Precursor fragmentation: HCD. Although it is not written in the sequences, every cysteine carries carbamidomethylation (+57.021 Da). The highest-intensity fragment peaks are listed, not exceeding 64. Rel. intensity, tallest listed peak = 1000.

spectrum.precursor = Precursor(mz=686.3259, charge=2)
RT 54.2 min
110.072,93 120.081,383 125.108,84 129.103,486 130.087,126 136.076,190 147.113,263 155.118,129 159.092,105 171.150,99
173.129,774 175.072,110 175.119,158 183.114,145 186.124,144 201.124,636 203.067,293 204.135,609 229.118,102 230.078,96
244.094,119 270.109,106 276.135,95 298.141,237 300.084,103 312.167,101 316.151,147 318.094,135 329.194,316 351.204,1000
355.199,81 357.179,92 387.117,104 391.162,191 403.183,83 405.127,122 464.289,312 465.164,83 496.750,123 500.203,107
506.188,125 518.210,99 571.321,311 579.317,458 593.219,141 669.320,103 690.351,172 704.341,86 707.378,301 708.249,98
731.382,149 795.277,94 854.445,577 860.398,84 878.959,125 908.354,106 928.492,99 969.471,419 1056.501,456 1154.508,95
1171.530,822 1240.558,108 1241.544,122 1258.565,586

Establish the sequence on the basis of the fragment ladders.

The precursor at m/z 686.3259, charge 2+, has a neutral mass of 1370.637 Da.

y series (read from the C-terminus; start 19.018, water plus a proton):
y1 147.113: +128.095 = K
y2 204.135: +57.022 = G
y3 351.204: +147.069 = F
y4 464.289: +113.085 = L/I
y5 579.317: +115.028 = D
y6 707.378: +128.061 = Q
y7 854.445: +147.067 = F
y8 969.471: +115.026 = D
y9 1056.501: +87.030 = S
y10 1171.530: +115.029 = D
y11 1258.565: +87.035 = S
Last y ion to MH+: 113.08 = L/I

Stepping through the b ions from the N-terminus, beginning from a proton (1.007):
b2 201.124: +200.117 = a gap consistent with L/I + S, or T + V
b3 316.151: +115.027 = D
b4 403.183: +87.032 = S
b5 518.210: +115.027 = D

The sequence assigned to this spectrum is LSDSDFQDIFGK, and its computed mass is 1370.635 Da. The ladders do not distinguish L from I.

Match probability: 0.99
Annotated peaks: y3 = 351.204, y10 = 1171.530, a2 = 173.129, b2 = 201.124, y2 = 204.135, y11 = 1258.565, y7 = 854.445, y1-18 = 129.103, y5 = 579.317, y9 = 1056.501, y8 = 969.471, imm(F) = 120.081, y4 = 464.289, y6 = 707.378, internal SD = 203.067, y1 = 147.113, b3-18 = 298.141, internal DFQ = 391.162, y6-17 = 690.351, b3 = 316.151, b2-18 = 183.114, y2-18 = 186.124, internal DSD = 318.094, y1-17 = 130.087, internal DFQD = 506.188, y11-17 = 1241.544, internal SDSD = 405.127, internal QD = 244.094, internal SD-28 = 175.072, y11-18 = 1240.558, b5-18 = 500.203, internal DSD-18 = 300.084, internal DI = 229.118, b5 = 518.210, y10-17 = 1154.508, internal FQ = 276.135, internal QDI = 357.179, b4 = 403.183, internal DSDF = 465.164